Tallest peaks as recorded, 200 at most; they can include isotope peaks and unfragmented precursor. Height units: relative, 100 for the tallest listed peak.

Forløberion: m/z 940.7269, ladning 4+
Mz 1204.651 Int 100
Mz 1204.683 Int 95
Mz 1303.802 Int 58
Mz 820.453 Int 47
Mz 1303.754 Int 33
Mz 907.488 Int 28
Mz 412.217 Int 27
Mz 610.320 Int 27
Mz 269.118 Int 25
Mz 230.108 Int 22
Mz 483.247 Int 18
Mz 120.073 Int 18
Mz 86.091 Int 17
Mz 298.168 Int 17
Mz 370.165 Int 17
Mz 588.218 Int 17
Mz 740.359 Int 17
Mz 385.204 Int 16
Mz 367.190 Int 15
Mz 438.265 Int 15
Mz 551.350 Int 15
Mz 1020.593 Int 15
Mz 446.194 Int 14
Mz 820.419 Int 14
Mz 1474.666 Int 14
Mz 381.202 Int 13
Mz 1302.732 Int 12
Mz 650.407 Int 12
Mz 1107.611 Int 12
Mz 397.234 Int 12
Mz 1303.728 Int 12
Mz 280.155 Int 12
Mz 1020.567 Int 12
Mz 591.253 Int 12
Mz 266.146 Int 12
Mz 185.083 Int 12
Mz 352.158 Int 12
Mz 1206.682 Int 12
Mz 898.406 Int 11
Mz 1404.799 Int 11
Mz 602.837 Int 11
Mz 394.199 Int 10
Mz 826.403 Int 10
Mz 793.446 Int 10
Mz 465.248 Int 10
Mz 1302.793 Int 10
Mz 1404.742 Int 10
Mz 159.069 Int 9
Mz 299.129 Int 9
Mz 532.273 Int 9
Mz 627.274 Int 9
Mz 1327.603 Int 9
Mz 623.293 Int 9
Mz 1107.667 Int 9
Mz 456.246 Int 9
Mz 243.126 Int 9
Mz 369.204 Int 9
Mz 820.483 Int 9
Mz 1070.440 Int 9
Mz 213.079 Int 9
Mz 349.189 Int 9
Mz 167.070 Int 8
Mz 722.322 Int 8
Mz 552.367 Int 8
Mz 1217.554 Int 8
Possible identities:
  EQPGNTISAGQEDFPSVLLETAASLPSLSPLSAASFK (90%)
PTMs: none | Calculated mass: 3758.8891 Da | Mass error: -2.8 ppm | Share of listed intensity explained: 27% | Cleavages seen: 11 of 36 | Protein match: Reticulon-4 (RTN4, Q9NQC3) | Position in protein: 211-247 | Precursor neutral mass: 3758.878 Da | Residues whose order the peaks leave open: E1-T6, S8-D13, P15-A23, S24-L25, P30-L31, S32-K37
Identified fragments:
y6: 610.320
y8: 820.453
y9: 907.488
y10: 1020.567
y11: 1107.611
y12: 1204.651
y12(2+): 602.837
y14: 1404.799
b6: 627.274
b7: 740.359
b13: 1327.603
b14: 1474.666

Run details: Sample organism: Homo sapiens. Recorded for this sample: strain: induced pluripotent stem cell line 606A1, passage 46; material: cell lysate. The protein sample was treated with trypsin for digestion. Instrument | TripleTOF 5600.